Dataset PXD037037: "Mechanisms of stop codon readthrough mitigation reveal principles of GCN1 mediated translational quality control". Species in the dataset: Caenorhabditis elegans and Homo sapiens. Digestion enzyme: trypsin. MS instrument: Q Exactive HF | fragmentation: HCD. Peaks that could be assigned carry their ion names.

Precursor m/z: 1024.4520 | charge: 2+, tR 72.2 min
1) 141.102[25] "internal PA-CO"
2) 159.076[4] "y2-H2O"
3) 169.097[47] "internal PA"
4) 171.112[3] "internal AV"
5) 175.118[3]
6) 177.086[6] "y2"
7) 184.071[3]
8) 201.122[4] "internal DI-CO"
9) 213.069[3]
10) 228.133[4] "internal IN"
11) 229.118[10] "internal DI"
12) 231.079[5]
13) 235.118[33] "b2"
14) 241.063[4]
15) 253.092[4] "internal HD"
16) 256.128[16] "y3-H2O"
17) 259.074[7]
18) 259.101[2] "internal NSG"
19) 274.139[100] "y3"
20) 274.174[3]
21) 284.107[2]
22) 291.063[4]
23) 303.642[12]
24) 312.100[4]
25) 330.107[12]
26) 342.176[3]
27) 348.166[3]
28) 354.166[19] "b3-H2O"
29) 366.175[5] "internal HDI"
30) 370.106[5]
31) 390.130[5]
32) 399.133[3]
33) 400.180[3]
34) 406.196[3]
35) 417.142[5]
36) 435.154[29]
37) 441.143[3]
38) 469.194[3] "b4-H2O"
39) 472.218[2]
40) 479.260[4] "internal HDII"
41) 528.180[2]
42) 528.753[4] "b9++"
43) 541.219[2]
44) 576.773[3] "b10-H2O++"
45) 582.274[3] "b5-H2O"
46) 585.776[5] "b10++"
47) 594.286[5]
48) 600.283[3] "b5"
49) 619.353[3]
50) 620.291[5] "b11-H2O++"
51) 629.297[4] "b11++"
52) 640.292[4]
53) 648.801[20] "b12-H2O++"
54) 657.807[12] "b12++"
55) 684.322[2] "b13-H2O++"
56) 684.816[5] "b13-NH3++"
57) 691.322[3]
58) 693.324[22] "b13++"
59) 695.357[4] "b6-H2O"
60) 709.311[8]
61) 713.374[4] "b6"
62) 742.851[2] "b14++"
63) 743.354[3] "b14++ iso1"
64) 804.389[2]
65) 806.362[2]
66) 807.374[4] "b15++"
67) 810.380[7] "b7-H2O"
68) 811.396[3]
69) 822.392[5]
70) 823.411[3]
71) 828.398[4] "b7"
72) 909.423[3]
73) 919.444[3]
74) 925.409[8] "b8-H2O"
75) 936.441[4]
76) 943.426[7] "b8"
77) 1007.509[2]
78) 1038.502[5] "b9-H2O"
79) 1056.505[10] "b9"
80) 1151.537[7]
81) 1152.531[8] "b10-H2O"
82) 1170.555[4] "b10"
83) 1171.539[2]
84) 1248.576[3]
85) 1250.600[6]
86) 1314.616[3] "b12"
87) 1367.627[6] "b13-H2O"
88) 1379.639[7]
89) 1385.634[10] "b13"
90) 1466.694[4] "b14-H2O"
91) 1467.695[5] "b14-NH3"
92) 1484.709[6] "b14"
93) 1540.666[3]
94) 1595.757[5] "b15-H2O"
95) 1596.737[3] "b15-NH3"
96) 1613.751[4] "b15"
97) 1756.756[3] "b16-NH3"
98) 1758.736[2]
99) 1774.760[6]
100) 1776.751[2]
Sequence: HPHDIIDDINSGAVEC(+57.02)PAS at M+1
Confidence: likely, 80%